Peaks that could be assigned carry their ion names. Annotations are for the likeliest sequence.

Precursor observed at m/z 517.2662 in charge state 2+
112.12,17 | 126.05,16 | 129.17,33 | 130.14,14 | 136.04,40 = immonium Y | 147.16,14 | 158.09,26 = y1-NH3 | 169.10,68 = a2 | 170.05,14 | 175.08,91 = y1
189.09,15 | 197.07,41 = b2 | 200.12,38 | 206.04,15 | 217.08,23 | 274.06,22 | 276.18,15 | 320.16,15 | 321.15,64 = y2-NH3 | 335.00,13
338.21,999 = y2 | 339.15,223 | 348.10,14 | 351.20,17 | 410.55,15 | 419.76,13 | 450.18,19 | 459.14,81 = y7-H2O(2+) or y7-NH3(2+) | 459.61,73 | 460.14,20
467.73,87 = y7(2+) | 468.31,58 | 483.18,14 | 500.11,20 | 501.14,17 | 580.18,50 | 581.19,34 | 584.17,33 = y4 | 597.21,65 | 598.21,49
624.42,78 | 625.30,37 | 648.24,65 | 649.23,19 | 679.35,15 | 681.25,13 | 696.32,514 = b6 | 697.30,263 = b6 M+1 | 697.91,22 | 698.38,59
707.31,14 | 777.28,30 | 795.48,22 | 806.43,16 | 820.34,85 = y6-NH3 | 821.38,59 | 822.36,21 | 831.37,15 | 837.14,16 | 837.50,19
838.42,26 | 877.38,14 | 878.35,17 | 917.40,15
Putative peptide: VPPRMDYR (confidence 0.99)
Theoretical neutral mass: 1032.5175 Da; Precursor error: +0.4 ppm; Intensity explained: 61%; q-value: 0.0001; Protein match: Serotransferrin (Tf, Q921I1); Location: 324-331; Taxon: Mus musculus; Precursor neutral mass: 1032.518 Da; Residues whose order the peaks leave open: P3-R4, M5-D6

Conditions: The sample was obtained from Mus musculus. The digesting enzyme was trypsin. Fragment tolerance: 0.5 m/z.